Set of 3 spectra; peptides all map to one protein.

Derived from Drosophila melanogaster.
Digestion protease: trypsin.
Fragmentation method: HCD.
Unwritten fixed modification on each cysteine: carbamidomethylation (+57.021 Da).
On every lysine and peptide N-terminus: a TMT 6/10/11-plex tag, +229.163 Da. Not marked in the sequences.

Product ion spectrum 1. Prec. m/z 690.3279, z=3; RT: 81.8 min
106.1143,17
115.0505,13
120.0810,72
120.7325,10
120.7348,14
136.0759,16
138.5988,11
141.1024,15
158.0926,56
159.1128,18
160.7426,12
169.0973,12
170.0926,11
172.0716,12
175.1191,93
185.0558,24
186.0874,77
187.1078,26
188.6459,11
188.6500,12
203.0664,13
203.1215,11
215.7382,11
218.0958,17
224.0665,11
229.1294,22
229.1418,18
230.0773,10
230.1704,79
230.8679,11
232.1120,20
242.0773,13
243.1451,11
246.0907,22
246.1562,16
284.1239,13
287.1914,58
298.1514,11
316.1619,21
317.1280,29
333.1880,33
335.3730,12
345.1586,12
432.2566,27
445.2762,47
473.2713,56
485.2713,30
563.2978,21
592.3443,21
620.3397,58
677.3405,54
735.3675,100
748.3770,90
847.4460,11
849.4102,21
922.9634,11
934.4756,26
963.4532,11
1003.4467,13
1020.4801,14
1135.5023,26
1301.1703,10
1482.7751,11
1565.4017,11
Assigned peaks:
y(1) +R 175.1191
y(2) +A 246.1562
y(3) +S 333.1880
y(4) +V 432.2566
y(5) +M 563.2978
y(6) +N 677.3405
y(7) +A 748.3770
y(8) +V 847.4460
y(9) +S 934.4756
b(1) +G 287.1914
b(2) +W 473.2713
b(3) +F 620.3397
b(4) +D 735.3675
b(5) +N 849.4102
b(7) +GG 963.4532
b(8) +G 1020.4801
b(9) +D 1135.5023
y(1)-NH3 158.0926
y(2)-NH3 229.1294
y(3)-NH3 316.1619
b(8)-NH3 1003.4467
a(2) 445.2762
a(3) 592.3443
internal-GG 115.0505
internal-SV-CO 159.1128
internal-SV-H2O 169.0973
internal-NG 172.0716
internal-DS-H2O 185.0558
internal-AN 186.0874
internal-SV 187.1078
internal-DS 203.0664
internal-NM-CO 218.0958
internal-DN 230.0773
internal-NM 246.0907
internal-ANM 317.1280
internal-NMV 345.1586
F immonium 120.0810
cleaved tag 230.1704
Proposed peptides: {"GWFDNGGGDSVANMVSAR": 0.99}

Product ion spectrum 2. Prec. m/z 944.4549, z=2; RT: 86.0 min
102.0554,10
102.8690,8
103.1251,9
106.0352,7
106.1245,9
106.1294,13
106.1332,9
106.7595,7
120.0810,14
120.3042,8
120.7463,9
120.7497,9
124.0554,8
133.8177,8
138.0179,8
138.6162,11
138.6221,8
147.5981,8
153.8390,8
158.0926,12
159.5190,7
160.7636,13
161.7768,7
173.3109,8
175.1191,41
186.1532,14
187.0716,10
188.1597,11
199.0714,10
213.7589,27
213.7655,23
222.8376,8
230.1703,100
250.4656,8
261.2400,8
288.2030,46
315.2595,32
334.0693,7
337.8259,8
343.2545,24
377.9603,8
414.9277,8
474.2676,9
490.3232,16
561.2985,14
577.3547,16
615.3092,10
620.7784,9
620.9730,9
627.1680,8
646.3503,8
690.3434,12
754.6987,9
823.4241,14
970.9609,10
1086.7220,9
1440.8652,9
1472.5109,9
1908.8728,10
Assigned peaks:
y(1) +R 175.1191
y(2) +I 288.2030
y(4) +GE 474.2676
y(5) +S 561.2985
y(6) +E 690.3434
b(1) +L 343.2545
b(2) +F 490.3232
b(3) +S 577.3547
b(5) +MD 823.4241
y(1)-NH3 158.0926
a(1) 315.2595
E immonium 102.0554
F immonium 120.0810
cleaved tag 230.1703
Proposed peptides: {"LFSMDLM[Oxidation]DESGEIR": 0.98}

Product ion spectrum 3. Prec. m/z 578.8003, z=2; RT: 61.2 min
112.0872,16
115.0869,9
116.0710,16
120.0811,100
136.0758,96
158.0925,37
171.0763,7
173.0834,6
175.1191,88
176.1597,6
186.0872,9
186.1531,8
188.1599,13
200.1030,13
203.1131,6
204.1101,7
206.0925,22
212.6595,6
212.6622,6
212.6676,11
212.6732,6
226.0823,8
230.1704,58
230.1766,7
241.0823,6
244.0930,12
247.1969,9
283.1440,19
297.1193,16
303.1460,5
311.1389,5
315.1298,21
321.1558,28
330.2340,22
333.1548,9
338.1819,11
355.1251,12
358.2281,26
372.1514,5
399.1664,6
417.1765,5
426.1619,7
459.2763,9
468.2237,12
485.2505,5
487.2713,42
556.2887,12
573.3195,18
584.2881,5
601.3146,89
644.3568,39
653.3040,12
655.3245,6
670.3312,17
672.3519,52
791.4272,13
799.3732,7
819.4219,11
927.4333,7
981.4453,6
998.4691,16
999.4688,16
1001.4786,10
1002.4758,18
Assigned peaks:
y(1) +R 175.1191
y(2) +Y 338.1819
y(3) +F 485.2505
y(4) +A 556.2887
y(5) +N 670.3312
y(6) +E 799.3732
b(1) +Q 358.2281
b(2) +E 487.2713
b(3) +N 601.3146
b(4) +A 672.3519
b(5) +F 819.4219
y(1)-NH3 158.0925
y(2)-NH3 321.1558
y(3)-NH3 468.2237
y(5)-NH3 653.3040
b(3)-NH3 584.2881
b(4)-NH3 655.3245
a(1) 330.2340
a(2) 459.2763
a(3) 573.3195
a(4) 644.3568
a(5) 791.4272
internal-NA 186.0872
internal-EN-H2O 226.0823
internal-EN 244.0930
internal-FY-CO 283.1440
internal-ENA-H2O 297.1193
internal-FY 311.1389
internal-ENA 315.1298
internal-NAF 333.1548
R-NH3 immonium 112.0872
F immonium 120.0811
Y immonium 136.0758
cleaved tag 230.1704
Proposed peptides: {"QENAFYR": 0.99}

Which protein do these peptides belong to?
Replication protein A 70 kDa DNA-binding subunit (RPA1, Q24492).

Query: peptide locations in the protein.
LFSMDLMDESGEIR (203-216), GWFDNGGGDSVANMVSAR (398-415), QENAFYR (456-462).

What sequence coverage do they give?
The protein has 603 residues and they cover 39 of them (6%).